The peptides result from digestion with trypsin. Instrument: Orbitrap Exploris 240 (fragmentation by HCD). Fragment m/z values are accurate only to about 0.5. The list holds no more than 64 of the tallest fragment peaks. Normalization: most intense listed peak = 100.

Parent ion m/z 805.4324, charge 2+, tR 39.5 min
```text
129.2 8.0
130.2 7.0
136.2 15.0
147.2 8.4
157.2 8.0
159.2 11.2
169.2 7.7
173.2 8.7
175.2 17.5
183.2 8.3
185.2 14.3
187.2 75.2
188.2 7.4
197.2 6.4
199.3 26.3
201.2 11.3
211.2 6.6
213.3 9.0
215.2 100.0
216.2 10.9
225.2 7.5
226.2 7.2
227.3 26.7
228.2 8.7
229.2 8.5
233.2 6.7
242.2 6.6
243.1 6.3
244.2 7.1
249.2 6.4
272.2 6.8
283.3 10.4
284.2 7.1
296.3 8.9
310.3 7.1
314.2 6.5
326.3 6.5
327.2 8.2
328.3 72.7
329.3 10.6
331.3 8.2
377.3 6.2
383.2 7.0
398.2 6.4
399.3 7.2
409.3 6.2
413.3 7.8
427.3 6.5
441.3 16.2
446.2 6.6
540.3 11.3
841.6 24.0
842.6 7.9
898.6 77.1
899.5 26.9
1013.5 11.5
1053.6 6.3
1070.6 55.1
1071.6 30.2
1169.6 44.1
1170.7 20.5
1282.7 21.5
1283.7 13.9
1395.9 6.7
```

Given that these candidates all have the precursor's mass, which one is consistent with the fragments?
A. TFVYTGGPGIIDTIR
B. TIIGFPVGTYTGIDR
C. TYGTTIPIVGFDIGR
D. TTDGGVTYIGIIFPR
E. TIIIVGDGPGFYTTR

Answer: E

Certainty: 0.99
Peaks accounted for: b2 = 215.2, y8 = 898.6, a2 = 187.2, b3 = 328.3, y10 or b11 = 1070.6, y11 = 1169.6, y8 iso1 = 899.5, y7 = 841.6, y12 = 1282.7, y11 iso1 = 1170.7, y1 = 175.2, b4 = 441.3, immonium Y = 136.2, y12 iso1 = 1283.7, y9 = 1013.5, y4 = 540.3, y1-H2O = 157.2, y7 iso1 = 842.6, a4 = 413.3, b3-H2O = 310.3, y13 = 1395.9, b2-H2O = 197.2, y3 = 377.3